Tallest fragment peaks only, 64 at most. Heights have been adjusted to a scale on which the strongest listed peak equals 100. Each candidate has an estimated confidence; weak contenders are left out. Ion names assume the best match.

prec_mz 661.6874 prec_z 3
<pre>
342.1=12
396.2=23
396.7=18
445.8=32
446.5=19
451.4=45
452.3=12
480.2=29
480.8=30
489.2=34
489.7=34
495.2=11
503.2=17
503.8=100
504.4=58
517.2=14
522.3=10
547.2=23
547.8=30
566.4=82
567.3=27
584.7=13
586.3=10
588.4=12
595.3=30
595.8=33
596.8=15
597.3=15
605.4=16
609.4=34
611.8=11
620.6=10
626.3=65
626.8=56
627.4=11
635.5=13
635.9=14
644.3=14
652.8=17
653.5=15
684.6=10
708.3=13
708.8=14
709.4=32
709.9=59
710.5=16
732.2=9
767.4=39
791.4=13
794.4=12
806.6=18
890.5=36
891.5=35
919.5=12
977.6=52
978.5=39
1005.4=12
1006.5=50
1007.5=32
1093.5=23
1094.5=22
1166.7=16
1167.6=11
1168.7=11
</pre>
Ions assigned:
451.4: y1
566.4: y2
794.4: y4
1006.5: y6
503.8: y6++
1093.5: y7
547.2: y7++
597.3: y8++
605.4: b2
791.4: b3
396.2: b3++
890.5: b4
445.8: b4++
977.6: b5
489.7: b5++
595.8: b7++
709.4: b9++
767.4: b10++
586.3: b7-H2O++
452.3: y1 M+1
567.3: y2 M+1
978.5: b5 M+1
1007.5: y6 M+1
Candidates: {"(tmtpro)-HYWVSPDEVDK(tmtpro)": "firm, 99%"}
Chemical formula: C79[13C]14H137N17[15N]4O26 | Theoretical neutral mass: 1982.0395 Da | Backbone bonds with an ion: 7 of 10 | Organism: Streptomyces formicae

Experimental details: The sample originates from Streptomyces formicae. For digestion, trypsin was used. Precursors were fragmented using CID; instrument: Orbitrap Eclipse. Expect fragment mass errors of up to 0.5 m/z.